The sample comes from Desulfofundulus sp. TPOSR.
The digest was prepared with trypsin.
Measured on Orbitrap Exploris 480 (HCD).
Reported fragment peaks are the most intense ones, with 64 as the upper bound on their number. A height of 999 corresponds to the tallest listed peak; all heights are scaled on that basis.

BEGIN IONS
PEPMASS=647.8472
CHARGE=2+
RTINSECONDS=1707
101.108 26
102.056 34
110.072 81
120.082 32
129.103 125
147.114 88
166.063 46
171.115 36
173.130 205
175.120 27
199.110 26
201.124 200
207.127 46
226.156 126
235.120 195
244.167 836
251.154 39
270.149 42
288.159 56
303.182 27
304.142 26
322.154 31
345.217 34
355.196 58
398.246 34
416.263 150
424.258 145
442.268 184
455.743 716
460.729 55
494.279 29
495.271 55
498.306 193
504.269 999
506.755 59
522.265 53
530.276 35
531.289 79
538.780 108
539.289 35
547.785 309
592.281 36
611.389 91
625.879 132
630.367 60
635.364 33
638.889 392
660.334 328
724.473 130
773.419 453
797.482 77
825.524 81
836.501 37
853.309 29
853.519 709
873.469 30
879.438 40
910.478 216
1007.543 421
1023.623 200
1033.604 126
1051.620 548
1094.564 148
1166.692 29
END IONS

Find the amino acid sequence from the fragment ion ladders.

The precursor sits at m/z 647.8472 with charge 2+, so the neutral mass is 1293.680 Da.

From a start of water plus a proton (19.018), the y ions read from the C-terminal end:
y1 175.120: +156.102 = R
y(n) 303.182: +128.062 = possibly Q, or A + G (order not shown)
y(n) 416.263: +113.081 = L/I
y(n) 531.289: +115.026 = D
y(n) 660.334: +129.045 = E
y(n) 773.419: +113.085 = L/I
y(n) 910.478: +137.059 = H
y(n) 1094.564: +184.086 = possibly P + S (order not shown)
From the last y ion to the whole peptide (MH+): 200.12 = possibly L/I + S, or T + V (order not shown)

The b series is read from the N-terminus and starts from a proton (1.007):
b2 201.124: +200.117 = possibly L/I + S, or T + V (order not shown)
b3 288.159: +87.035 = S
b5 522.265: +234.106 = possibly A + Y, or F + S, or H + P (order not shown)

Across the two ladders, b 288.159 to the complement of y 910.478: 97.06 = P

Putting the steps together: <200.117>SPHLEDL<128.062>R. This is not a full sequence. Each L may be isoleucine.

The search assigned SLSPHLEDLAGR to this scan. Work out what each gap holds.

200.117: SL, 200.116 by calculation
128.062: AG, 128.059 by calculation
Peptide mass: 1293.668 Da (calculated).

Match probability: 0.99
Fragment matches: 175.120 is y1, 303.182 is y3, 416.263 is y4, 531.289 is y5, 660.334 is y6, 773.419 is y7, 910.478 is y8, 455.743 is y8++, 504.269 is y9++, 1094.564 is y10, 547.785 is y10++, 201.124 is b2, 288.159 is b3, 522.265 is b5, 322.154 is y6-NH3++, 538.780 is y10-H2O++, 270.149 is b3-H2O, 173.130 is a2, 207.127 is PH-CO internal, 235.120 is PH internal, 102.056 is immonium E, 110.072 is immonium H